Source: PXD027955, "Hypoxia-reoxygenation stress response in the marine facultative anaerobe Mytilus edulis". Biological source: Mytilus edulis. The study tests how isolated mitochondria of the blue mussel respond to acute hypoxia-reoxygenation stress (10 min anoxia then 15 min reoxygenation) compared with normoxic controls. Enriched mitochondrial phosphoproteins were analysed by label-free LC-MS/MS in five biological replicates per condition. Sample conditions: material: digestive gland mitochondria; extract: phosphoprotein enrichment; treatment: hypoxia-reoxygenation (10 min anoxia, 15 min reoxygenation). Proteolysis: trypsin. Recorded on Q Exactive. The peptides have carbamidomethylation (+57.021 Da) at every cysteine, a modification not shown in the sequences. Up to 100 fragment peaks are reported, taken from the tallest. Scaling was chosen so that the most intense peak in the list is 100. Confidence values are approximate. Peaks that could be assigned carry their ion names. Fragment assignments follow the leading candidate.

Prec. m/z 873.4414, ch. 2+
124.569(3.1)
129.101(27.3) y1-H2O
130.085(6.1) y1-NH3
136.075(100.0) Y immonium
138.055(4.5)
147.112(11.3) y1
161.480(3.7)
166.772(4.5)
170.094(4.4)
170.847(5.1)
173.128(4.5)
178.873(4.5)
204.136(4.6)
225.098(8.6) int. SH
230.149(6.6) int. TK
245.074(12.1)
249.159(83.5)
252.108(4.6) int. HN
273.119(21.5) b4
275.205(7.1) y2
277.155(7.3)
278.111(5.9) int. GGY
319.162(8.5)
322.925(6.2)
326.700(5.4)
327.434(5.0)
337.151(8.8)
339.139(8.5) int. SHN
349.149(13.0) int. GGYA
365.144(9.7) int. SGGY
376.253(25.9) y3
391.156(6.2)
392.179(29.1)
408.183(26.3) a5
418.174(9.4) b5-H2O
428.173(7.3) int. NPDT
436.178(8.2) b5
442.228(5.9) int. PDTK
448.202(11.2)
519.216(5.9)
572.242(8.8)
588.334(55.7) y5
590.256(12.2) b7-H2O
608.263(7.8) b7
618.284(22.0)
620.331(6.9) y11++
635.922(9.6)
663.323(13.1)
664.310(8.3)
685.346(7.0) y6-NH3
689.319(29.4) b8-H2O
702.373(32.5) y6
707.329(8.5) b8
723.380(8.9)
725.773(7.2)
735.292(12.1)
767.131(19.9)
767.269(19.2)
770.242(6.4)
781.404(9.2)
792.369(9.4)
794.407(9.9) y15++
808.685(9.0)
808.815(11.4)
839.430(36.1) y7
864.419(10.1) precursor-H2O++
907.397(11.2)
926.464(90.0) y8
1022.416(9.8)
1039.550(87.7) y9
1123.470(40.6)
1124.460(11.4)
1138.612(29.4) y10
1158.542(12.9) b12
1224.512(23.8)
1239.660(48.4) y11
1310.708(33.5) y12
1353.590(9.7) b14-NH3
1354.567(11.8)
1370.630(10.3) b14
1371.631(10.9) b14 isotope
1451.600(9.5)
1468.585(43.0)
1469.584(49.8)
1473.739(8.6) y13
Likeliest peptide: ASGGYATVISHNPDTKK, probability 99%
PTMs: none
Elemental formula: C75H120N22O26
Mass error: -3.5 ppm
Intensity explained: 59%
Backbone bonds with an ion: 13 of 16
Species: Mytilus edulis
Order not shown by the fragments: A1-S2, P13-D14